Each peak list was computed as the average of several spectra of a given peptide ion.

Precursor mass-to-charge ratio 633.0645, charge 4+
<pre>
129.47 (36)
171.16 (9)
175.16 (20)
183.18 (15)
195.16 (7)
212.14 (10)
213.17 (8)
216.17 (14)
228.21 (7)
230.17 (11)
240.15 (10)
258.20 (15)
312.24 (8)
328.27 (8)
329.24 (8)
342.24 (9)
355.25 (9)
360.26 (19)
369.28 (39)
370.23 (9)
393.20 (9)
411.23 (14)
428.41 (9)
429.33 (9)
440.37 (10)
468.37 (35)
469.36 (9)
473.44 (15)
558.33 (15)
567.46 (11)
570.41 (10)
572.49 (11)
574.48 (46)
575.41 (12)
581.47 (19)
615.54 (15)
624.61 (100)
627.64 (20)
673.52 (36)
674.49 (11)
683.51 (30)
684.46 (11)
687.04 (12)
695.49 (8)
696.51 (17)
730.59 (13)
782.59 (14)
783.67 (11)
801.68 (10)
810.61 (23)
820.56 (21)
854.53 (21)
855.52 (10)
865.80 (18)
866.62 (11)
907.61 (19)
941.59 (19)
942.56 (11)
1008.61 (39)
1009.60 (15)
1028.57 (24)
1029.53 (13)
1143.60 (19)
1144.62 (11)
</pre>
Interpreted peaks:
- y1, 175.16
- b2, 216.17
- y2, 312.24
- b7(2+), 342.24
- y3, 369.28
- y3 isotope, 370.23
- y4, 468.37
- y4 isotope, 469.36
- b6, 570.41
- y11(2+), 572.49
- y5, 581.47
- b7, 683.51
- b7 isotope, 684.46
- y13(2+), 687.04
- y6, 696.51
- y14(2+), 730.59
- b8, 782.59
- y15(2+), 810.61
- y8, 854.53
- y8 isotope, 855.52
- y9, 941.59
- y9 isotope, 942.56
- y10, 1028.57
- y10 isotope, 1029.53
- y11, 1143.60
- y11 isotope, 1144.62
Interpretation: SKPISGLVQC[Carbamidomethyl]STQDSSGTDLVGHR
Conf.: 99%
Molecular formula: C103H173N33O39S | Bonds covered: 17 of 23 | Stretches of unproven order: S1-K2, P3-G6, T12-Q13, G17-T18

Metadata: The sample originates from Zea mays. Ion dissociation was performed by HCD. Fragment tolerance: 0.5 m/z.